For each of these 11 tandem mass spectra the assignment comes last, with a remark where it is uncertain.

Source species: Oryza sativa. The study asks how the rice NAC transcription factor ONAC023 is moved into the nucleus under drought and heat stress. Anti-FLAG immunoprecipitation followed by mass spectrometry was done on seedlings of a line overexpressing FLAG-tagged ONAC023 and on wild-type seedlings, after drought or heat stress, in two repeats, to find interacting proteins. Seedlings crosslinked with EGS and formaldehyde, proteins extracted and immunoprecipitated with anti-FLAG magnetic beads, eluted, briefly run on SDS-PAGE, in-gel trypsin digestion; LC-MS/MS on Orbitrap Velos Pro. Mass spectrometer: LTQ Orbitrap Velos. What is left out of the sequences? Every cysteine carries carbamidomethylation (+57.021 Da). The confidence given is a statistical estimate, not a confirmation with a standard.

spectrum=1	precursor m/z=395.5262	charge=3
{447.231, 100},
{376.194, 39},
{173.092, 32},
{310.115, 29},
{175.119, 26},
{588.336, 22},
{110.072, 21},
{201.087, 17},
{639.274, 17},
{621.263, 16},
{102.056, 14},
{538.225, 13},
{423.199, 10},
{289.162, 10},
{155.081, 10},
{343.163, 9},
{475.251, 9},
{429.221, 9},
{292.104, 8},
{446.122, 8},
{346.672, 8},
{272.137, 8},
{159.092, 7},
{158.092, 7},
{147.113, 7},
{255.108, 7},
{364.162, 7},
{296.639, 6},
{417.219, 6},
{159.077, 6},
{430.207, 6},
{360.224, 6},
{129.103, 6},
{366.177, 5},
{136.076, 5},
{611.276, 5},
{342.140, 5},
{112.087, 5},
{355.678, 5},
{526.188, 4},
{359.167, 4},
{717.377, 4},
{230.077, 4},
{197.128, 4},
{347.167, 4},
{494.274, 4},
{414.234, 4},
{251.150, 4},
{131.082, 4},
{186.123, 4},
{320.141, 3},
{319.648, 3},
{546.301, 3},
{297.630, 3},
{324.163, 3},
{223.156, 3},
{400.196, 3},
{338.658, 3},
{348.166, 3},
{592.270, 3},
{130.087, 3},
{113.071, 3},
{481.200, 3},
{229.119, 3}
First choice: IS[+79.9663]WELVSNR with an M+1 precursor
Confidence: 99%
Alternatives: -
Molecular formula: C49H79N14O18P | Cleavages seen: 6 of 8 | Observed mass: 1183.557 Da (M+1 peak) | Stretches of unproven order: I1-W3
Peaks accounted for:
mz,ion
376.194,y3
175.119,y1
588.336,y5
102.056,Imm-E
289.162,y2
475.251,y4
272.137,y2-NH3
159.092,Imm-W
158.092,y1-NH3
112.087,Imm-R-NH3
359.167,y3-NH3
717.377,y6
414.234,LVSN internal
592.270,parent^2
229.119,y4-H2O^2

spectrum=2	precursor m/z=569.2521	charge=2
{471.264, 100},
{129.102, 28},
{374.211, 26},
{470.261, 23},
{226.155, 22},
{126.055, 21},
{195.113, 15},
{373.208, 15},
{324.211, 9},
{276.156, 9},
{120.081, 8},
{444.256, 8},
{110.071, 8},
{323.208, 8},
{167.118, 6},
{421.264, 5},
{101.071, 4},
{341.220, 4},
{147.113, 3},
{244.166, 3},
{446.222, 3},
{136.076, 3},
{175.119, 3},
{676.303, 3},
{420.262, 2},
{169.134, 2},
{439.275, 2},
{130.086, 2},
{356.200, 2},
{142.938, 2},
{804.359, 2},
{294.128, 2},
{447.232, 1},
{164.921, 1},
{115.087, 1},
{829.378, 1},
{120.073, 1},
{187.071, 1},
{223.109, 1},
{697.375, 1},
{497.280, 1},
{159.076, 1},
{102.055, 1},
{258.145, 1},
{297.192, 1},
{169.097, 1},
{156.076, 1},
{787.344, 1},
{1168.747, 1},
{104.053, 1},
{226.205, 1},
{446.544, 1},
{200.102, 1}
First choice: unassigned
Observed mass: 1136.490 Da

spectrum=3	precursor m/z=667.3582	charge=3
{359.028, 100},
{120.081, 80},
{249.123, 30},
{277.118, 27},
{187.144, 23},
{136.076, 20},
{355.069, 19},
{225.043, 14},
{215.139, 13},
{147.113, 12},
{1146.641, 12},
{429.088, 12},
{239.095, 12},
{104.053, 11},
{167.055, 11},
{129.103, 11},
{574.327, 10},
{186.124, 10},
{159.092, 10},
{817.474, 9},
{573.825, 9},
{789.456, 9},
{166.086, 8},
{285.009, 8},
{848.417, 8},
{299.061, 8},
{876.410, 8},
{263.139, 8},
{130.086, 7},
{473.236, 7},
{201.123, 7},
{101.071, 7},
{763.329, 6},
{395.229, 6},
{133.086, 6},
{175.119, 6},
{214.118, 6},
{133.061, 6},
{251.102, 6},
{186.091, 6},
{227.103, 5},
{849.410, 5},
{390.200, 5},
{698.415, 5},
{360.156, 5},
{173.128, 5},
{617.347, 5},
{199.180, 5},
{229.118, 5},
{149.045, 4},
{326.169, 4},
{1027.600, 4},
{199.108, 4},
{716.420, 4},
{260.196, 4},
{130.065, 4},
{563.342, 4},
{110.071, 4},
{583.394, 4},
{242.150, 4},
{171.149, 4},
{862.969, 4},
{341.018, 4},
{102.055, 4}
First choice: no confident match
Observed mass: 1999.053 Da

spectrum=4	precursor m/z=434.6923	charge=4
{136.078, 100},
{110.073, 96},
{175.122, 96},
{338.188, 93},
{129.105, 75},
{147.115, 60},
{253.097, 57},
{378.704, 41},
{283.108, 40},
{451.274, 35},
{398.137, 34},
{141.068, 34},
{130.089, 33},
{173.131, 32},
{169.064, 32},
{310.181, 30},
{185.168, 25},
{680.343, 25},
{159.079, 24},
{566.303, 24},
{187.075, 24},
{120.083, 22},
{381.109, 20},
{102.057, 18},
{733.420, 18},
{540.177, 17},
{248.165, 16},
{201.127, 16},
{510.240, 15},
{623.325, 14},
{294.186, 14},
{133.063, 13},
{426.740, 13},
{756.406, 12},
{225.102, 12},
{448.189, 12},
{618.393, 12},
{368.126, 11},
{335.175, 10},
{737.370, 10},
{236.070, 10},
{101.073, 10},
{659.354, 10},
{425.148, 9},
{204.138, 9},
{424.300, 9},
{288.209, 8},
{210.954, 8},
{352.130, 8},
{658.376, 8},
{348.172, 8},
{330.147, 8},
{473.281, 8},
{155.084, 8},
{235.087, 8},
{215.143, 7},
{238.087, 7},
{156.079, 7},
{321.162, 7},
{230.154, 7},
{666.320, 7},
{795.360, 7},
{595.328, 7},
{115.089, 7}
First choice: unknown
Observed mass: 1734.740 Da

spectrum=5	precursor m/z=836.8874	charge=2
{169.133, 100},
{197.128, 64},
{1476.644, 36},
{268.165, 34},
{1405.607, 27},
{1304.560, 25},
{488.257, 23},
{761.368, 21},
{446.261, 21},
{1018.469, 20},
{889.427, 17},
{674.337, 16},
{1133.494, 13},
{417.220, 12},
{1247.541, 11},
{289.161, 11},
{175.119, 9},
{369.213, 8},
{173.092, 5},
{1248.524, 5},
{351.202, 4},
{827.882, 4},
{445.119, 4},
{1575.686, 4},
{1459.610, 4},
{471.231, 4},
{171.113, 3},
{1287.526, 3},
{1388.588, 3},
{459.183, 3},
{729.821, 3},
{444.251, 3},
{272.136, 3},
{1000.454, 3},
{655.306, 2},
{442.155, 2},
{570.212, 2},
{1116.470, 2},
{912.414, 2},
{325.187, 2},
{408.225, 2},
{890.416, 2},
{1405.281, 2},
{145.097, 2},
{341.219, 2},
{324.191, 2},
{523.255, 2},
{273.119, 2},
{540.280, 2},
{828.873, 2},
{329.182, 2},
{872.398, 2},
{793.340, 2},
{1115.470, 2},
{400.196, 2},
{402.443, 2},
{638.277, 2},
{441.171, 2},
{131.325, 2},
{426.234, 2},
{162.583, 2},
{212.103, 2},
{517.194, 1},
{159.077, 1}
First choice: unassigned
Observed mass: 1671.760 Da

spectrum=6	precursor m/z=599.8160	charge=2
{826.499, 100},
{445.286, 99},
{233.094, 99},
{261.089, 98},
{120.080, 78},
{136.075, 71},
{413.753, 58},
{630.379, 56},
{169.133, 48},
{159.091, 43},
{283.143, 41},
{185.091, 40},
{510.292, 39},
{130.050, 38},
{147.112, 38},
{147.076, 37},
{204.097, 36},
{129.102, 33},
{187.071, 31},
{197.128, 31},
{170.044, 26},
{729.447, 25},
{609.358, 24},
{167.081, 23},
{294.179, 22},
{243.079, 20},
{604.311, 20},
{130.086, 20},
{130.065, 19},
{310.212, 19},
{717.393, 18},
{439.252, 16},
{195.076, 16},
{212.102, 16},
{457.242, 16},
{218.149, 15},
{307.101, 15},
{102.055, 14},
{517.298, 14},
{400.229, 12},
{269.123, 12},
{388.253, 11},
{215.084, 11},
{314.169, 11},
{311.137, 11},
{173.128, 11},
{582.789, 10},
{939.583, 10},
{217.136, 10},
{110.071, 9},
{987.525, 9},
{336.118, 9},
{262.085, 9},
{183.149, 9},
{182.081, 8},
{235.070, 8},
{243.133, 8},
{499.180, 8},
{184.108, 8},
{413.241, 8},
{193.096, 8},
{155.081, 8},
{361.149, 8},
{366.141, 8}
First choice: none found
Observed mass: 1197.617 Da

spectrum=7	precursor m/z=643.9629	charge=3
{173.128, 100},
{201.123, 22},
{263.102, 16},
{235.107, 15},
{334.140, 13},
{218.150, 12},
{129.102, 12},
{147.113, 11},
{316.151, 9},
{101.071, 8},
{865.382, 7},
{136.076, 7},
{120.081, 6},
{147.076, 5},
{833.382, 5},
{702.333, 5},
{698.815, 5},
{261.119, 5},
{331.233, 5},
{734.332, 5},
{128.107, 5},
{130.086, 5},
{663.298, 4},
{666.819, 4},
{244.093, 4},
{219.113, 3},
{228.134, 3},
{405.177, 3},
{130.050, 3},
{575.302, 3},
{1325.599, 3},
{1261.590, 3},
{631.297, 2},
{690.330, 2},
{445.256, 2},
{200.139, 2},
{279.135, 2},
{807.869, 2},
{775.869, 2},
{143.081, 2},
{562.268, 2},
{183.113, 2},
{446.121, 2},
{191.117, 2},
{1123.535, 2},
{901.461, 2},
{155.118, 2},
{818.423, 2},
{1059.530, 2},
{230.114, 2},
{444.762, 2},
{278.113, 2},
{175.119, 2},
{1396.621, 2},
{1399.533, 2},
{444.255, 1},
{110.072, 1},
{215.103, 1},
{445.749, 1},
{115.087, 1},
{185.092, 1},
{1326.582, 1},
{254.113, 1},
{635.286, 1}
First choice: not identified
Observed mass: 1928.867 Da

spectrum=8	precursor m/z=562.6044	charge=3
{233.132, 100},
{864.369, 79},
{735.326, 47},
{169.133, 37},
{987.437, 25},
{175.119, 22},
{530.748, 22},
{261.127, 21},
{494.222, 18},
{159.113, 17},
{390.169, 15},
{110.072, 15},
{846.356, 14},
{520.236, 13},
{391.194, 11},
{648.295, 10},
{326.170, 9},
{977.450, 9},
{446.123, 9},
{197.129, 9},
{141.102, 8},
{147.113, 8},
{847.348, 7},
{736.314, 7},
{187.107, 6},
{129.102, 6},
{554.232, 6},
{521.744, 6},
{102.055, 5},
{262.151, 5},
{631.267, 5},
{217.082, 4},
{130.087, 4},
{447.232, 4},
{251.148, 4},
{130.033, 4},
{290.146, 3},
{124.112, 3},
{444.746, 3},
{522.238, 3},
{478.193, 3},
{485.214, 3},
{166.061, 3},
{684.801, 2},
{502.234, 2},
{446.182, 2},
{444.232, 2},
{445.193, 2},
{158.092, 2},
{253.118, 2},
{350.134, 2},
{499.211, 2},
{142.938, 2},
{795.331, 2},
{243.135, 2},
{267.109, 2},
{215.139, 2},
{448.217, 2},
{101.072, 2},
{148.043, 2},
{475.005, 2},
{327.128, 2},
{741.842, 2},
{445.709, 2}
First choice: unassigned
Observed mass: 1684.791 Da

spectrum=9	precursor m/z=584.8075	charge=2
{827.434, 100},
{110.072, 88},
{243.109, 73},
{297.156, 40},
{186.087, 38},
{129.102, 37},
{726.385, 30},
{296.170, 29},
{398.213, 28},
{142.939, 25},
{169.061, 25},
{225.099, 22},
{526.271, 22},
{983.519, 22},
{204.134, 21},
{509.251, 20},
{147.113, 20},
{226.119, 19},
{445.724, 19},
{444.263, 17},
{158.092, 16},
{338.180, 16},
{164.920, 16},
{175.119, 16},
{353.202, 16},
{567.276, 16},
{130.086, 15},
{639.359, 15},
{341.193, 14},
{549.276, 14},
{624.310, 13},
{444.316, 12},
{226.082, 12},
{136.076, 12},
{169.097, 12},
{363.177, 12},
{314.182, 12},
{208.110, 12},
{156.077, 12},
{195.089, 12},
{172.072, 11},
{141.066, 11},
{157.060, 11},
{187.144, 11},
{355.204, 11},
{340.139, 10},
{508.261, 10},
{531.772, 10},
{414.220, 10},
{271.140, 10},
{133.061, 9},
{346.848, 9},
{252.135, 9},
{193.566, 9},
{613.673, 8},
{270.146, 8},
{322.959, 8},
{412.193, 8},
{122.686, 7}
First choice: not identified
Observed mass: 1167.600 Da

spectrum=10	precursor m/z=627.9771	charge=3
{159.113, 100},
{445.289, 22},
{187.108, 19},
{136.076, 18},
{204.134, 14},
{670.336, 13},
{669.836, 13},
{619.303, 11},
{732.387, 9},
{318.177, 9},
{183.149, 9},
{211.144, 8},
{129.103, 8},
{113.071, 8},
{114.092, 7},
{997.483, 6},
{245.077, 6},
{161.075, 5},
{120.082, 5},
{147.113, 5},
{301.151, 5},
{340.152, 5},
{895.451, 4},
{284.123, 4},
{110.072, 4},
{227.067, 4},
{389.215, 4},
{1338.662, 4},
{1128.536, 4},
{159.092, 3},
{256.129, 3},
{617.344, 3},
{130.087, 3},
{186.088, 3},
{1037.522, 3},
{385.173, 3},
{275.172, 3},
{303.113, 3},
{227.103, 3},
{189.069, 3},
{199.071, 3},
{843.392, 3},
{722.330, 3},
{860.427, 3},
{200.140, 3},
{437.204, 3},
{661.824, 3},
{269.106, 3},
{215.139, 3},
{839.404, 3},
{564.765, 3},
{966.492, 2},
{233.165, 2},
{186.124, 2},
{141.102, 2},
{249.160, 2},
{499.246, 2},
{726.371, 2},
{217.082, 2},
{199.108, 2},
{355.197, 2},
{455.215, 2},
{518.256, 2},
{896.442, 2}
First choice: no reliable match
Observed mass: 1880.909 Da

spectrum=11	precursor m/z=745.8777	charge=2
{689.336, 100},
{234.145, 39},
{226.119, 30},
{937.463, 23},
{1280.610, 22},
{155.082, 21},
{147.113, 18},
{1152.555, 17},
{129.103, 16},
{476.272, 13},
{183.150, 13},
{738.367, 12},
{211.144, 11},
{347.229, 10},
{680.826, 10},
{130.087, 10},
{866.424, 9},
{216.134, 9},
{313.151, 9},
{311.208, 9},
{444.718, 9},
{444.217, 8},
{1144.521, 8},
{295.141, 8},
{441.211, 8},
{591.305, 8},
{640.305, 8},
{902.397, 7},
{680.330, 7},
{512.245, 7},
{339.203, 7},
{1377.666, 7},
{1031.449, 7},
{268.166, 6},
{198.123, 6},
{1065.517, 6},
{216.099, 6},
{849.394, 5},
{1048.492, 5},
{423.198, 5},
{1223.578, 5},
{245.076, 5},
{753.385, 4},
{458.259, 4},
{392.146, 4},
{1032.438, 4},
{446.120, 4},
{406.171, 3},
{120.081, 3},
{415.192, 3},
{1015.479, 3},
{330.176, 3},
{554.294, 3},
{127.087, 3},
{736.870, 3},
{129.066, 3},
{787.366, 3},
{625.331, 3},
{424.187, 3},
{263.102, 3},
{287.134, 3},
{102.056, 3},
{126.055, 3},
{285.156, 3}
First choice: no peptide assigned
Observed mass: 1489.741 Da